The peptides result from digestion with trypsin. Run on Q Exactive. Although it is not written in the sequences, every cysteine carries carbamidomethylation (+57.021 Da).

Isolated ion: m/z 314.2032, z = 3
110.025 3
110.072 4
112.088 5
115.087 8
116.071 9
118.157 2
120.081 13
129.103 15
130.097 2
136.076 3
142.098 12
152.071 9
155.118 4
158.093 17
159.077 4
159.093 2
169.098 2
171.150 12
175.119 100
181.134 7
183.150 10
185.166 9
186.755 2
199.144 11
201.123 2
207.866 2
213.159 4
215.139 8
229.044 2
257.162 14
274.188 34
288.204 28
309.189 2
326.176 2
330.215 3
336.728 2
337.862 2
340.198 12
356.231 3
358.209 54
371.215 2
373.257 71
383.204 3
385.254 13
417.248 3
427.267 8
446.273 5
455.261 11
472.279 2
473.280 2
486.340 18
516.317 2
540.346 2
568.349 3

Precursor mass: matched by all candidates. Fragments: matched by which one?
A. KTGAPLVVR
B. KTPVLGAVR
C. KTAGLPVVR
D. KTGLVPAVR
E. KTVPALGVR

Selected: A, KTGAPLVVR. Matched ions (b and y): 8 for A, 3 for B, 6 for C, 3 for D and 3 for E.

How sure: high
Labelled peaks: 112.088 [imm. R-NH3] | 158.093 [y1-NH3] | 159.077 [int(TG)] | 169.098 [int(AP)] | 171.150 [int(VV-CO)] | 175.119 [y1] | 185.166 [int(LV-CO)] | 199.144 [int(VV)] | 213.159 [int(LV)] | 257.162 [y2-NH3] | 274.188 [y2] | 330.215 [a4] | 340.198 [b4-H2O] | 356.231 [y7^2+] | 358.209 [b4] | 373.257 [y3] | 427.267 [a5] | 455.261 [b5] | 486.340 [y4] | 568.349 [b6]